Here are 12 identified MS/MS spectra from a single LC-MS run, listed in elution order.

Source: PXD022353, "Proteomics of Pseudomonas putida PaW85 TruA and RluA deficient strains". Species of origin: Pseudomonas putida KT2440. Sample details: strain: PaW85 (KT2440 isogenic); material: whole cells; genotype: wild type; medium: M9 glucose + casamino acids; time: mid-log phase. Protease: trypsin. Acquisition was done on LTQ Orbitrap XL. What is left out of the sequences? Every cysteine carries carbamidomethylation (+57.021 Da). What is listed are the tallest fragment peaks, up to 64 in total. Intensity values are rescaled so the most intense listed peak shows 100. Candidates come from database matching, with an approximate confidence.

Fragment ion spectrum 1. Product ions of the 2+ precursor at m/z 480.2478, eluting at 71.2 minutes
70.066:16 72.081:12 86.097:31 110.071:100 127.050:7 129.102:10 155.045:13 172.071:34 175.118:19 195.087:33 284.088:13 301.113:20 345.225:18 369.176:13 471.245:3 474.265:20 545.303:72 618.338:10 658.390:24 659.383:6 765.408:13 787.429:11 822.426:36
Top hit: HGFLVACR (98%)
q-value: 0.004
Observed mass: 958.481 Da
Stretches of unproven order: L4-C7
Fragment assignments:
ion	m/z
y1+	175.118
y5+	618.338
y6+	765.408
y7+	822.426
b2+	195.087
precursor-H2O++	471.245
imm(V)	72.081
imm(L/I)	86.097
imm(H)	110.071

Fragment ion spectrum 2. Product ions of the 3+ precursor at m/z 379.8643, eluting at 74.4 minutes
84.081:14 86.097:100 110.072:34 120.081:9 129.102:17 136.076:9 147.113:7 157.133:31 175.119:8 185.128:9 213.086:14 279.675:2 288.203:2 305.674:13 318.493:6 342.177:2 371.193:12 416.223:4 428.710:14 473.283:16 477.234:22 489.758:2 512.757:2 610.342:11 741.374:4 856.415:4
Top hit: LAPDMHNLAR (99%)
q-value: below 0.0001
Observed mass: 1136.571 Da
Stretches of unproven order: N7-A9
Fragment assignments:
ion	m/z
y1+	175.119
y4+	473.283
y5+	610.342
y5++	305.674
y6+	741.374
y6++	371.193
y7+	856.415
y7++	428.710
y8++	477.234
y8+++	318.493
y9++	512.757
b2+	185.128
a2+	157.133
internal PD	213.086
imm(L/I)	86.097
imm(H)	110.072

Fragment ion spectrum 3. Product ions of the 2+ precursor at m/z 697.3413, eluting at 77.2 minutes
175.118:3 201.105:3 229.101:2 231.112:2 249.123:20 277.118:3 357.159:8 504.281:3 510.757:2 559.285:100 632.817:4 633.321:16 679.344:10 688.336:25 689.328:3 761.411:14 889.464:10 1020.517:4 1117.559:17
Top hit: EFPMQKEEVTR (99%)
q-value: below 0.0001
Observed mass: 1392.668 Da
Stretches of unproven order: E8-T10
Fragment assignments:
ion	m/z
y1+	175.118
y4+	504.281
y5+	633.321
y6+	761.411
y7+	889.464
y8+	1020.517
y8++	510.757
y9+	1117.559
y9++	559.285
y10++	632.817
b2+	277.118
a2+	249.123
precursor-H2O++	688.336
internal PM-CO	201.105
internal PM	229.101
internal PMQ	357.159

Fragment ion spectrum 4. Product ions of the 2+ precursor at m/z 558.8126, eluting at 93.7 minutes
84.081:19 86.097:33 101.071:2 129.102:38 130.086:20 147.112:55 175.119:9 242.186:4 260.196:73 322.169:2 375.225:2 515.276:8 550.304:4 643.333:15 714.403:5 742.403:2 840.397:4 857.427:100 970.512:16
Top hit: RNMIQVDLK (99%)
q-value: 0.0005
Observed mass: 1115.611 Da
Stretches of unproven order: R1-I4
Fragment assignments:
ion	m/z
y1+	147.112
y2+	260.196
y3+	375.225
b4+	515.276
b5+	643.333
b5++	322.169
b6+	742.403
b7+	857.427
b8+	970.512
y1-H2O+	129.102
y1-NH3+	130.086
y2-H2O+	242.186
b7-NH3+	840.397
a6+	714.403
precursor-NH3++	550.304
imm(K-NH3)	84.081
imm(L/I)	86.097
imm(Q)	101.071

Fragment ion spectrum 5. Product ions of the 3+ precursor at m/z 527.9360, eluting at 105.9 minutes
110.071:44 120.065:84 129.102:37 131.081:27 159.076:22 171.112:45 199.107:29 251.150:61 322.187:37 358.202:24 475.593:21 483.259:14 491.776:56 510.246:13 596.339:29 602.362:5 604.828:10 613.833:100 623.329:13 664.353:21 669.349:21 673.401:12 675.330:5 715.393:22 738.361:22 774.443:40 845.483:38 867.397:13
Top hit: LHAMGLDEPAKADIT (99%)
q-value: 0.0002
Observed mass: 1580.786 Da
Stretches of unproven order: L1-H2, M4-G5, P9-D13
Fragment assignments:
ion	m/z
y1+	120.065
y7+	715.393
y7++	358.202
b2+	251.150
b3+	322.187
b5+	510.246
b6+	623.329
b7+	738.361
b8+	867.397
b13++	675.330
internal PAKAD	483.259
internal PAKADI	596.339
imm(H)	110.071

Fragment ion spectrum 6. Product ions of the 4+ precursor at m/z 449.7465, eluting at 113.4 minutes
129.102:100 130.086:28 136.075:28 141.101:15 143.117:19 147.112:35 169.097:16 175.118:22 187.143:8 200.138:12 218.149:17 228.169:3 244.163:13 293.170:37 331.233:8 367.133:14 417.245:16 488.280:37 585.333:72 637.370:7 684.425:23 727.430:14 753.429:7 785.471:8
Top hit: VKPFLQNDTPAPAIER (90%)
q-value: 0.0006
Observed mass: 1794.957 Da
Stretches of unproven order: V1-K2, P3-T9, P10-A11, I14-E15
Fragment assignments:
ion	m/z
y1+	175.118
y3+	417.245
y4+	488.280
y5+	585.333
y5++	293.170
y7+	753.429
b2+	228.169

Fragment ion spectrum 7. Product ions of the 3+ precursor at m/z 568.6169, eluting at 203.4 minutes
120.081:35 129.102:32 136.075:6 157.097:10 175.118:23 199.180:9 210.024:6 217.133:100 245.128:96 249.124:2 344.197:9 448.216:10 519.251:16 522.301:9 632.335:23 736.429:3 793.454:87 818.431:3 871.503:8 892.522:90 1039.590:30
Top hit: NQAMEALQSVLAGSER (90%)
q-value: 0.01
Observed mass: 1702.829 Da
Stretches of unproven order: N1-Q8, S9-V10, G13-E15
Fragment assignments:
ion	m/z
y1+	175.118
y4+	448.216
y5+	519.251
y6+	632.335
y8+	818.431

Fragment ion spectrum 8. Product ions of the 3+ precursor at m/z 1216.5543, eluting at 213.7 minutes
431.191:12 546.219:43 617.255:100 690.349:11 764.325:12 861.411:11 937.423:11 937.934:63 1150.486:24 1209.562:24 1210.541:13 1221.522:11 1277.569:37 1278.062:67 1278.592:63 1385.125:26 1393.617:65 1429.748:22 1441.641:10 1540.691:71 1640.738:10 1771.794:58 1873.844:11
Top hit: QYGVDAFVDVHGDEEIPHVFTAACEGNPGYTPR (90%)
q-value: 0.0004
Observed mass: 3646.641 Da
Stretches of unproven order: Q1-V10, H11-I16, P17-V19, T21-A22, C24-E25, G26-N27, P28-R33
Fragment assignments:
ion	m/z
y6+	690.349
y8+	861.411
y10+	1150.486
y11+	1221.522
y13+	1393.617
y14+	1540.691
y17+	1873.844
y17++	937.423
y23++	1277.569
b4-NH3+	431.191
b5-NH3+	546.219
b6-NH3+	617.255
b7-NH3+	764.325
b25-H2O++	1385.125
precursor-H2O+++	1210.541
y23++ 13C	1278.062

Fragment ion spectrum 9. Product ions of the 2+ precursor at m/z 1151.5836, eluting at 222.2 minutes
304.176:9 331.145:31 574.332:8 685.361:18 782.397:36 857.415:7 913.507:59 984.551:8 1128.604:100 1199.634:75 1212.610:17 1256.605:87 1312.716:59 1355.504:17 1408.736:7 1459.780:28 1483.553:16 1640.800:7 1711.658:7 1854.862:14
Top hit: ALSAADGEQFLAGSAPLEGWIAK (90%)
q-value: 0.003
Observed mass: 2301.153 Da
Stretches of unproven order: A1-Q9, G13-S14, P16-E18, G19-K23
Fragment assignments:
ion	m/z
y5+	574.332
y8+	913.507
y9+	984.551
y11+	1128.604
y12+	1199.634
y13+	1312.716
y14+	1459.780
y6-H2O+	685.361

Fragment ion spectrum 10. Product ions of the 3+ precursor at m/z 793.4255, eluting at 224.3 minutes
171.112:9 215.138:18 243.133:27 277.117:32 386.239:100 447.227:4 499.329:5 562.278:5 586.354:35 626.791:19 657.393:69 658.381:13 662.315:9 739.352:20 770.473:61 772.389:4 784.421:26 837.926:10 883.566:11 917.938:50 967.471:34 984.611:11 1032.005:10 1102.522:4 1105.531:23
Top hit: IEAGKAYNFEEAATLLASLPAAK (99%)
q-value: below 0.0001
Observed mass: 2377.255 Da
Stretches of unproven order: I1-E2, A3-E10, P20-K23
Fragment assignments:
ion	m/z
y4+	386.239
y5+	499.329
y6+	586.354
y7+	657.393
y8+	770.473
y9+	883.566
y10+	984.611
b2+	243.133
b10++	562.278
b11++	626.791
b12++	662.315
b10-H2O+	1105.531
b14-H2O++	739.352
a2+	215.138
internal FE	277.117

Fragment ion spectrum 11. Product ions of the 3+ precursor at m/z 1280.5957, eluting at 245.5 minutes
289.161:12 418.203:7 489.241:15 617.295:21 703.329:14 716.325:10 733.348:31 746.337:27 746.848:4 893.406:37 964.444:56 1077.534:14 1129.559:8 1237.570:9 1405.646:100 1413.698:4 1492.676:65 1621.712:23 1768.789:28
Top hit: QIAEQYPDLANGIEVTDDVFESPACIAFEQAENR (90%)
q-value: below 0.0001
Observed mass: 3838.765 Da
Stretches of unproven order: Q1-Y6, P7-A10, N11-I13, E14-V19, P23-A24, N33-R34
Fragment assignments:
ion	m/z
y2+	289.161
y3+	418.203
y4+	489.241
y5+	617.295
y6+	746.337
y7+	893.406
y8+	964.444
y9+	1077.534
y10+	1237.570
y12+	1405.646
y12++	703.329
y13+	1492.676
y13++	746.848
y14+	1621.712
y15+	1768.789
b6+	733.348
b10+	1129.559
b13+	1413.698
b6-NH3+	716.325

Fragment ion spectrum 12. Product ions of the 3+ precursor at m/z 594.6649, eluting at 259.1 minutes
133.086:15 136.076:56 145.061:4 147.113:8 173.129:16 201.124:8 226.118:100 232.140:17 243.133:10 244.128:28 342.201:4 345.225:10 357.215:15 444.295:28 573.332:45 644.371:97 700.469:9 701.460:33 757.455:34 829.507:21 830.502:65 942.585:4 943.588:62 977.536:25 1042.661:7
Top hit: SSVGTLFLGYIAEVLGR (90%)
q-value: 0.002
Observed mass: 1780.973 Da
Stretches of unproven order: S1-L8, G9-Y10, G16-R17
Fragment assignments:
ion	m/z
y2+	232.140
y3+	345.225
y4+	444.295
y5+	573.332
y6+	644.371
y7+	757.455
y9+	977.536
internal SVG-H2O	226.118
internal SVG	244.128
internal EVL	342.201
imm(Y)	136.076